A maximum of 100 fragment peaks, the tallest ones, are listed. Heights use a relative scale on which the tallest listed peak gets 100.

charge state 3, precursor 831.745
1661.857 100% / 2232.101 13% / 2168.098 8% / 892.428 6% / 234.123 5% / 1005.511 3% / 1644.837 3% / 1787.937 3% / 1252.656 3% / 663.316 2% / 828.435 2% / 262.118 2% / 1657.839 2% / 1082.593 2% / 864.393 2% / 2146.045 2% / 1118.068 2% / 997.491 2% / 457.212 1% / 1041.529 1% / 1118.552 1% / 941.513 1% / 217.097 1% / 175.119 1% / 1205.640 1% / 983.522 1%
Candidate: NFSDNQLQEGK(me)NVIGLQM(ox)GTNR
Confidence: less likely
Could also be: NFSDNQLQE(me)GKNVIGLQM(ox)GTNR, less likely
Peaks accounted for under the best match: 175.119 = y1 +R, 892.428 = y8, 1005.511 = y9 +I, 1787.937 = y16, 2232.101 = y20, 262.118 = b2 +NF, 828.435 = y8-CH4SO, 941.513 = y9-CH4SO, 1657.839 = y15-NH3, 2168.098 = y20-CH4SO, 234.123 = a2

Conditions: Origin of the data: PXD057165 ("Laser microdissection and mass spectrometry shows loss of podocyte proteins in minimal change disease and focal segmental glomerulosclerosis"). The sample material stems from Homo sapiens. Experimental condition: material: kidney glomeruli (laser-microdissected, FFPE biopsy); clinical group: primary focal segmental glomerulosclerosis. Protein cleavage by trypsin. Instrument of acquisition: Q Exactive.